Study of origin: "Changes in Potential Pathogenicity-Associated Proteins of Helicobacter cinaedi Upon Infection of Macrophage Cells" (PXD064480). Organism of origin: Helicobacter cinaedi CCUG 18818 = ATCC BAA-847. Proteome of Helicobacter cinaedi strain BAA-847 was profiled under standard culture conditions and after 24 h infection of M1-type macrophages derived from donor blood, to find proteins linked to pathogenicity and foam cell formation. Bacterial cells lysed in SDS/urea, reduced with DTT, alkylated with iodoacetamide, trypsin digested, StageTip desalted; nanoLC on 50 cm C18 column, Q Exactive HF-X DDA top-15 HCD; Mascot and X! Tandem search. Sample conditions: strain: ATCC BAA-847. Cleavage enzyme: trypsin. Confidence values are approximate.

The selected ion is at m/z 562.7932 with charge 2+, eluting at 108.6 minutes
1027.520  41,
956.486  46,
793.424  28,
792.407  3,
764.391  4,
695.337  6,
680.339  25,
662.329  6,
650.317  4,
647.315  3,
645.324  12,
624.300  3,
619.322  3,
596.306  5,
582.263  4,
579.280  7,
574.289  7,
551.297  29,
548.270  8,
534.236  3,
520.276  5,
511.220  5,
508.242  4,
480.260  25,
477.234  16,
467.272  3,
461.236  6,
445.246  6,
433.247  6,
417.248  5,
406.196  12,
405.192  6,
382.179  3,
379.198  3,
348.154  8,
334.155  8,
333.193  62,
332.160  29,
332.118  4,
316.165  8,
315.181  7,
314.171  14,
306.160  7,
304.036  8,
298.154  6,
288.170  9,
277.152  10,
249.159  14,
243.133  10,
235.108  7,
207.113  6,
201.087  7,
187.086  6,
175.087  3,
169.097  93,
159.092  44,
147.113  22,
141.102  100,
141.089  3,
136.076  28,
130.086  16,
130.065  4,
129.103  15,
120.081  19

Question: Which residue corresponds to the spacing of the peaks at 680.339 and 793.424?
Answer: Between the peaks lies a gap of 113.085, matching leucine or isoleucine (L/I), for which the residue mass is 113.084.

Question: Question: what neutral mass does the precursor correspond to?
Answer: Neutral mass = 2 × (m/z − 1.00728) = 1123.572 Da.

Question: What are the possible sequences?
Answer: PAYLEAFWK (prob. 99%)

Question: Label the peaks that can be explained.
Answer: a2 = 141.102 | b2 = 169.097 | y2 = 333.193 | y7 = 956.486 | imm(W) = 159.092 | y8 = 1027.520 | y4 = 551.297 | b3 = 332.160 | imm(Y) = 136.076 | y6 = 793.424 | y3 = 480.260 | y5 = 680.339 | y1 = 147.113 | imm(F) = 120.081 | int AYLE = 477.234 | y1-NH3 = 130.086 | y1-H2O = 129.103 | int YL-CO = 249.159 | int LEA = 314.171 | int YLE = 406.196 | b6 = 645.324 | int LE = 243.133 | int YL = 277.152 | int FW = 334.155 | int EAF = 348.154 | y2-NH3 = 316.165 | y2-H2O = 315.181 | int EA = 201.087 | int FW-CO = 306.160 | int AY = 235.108 | b5 = 574.289 | int LEAF = 461.236 | int AFW = 405.192 | int AY-CO = 207.113 | b4 = 445.246 | y5-H2O = 662.329 | a4 = 417.248 | int EAFW = 534.236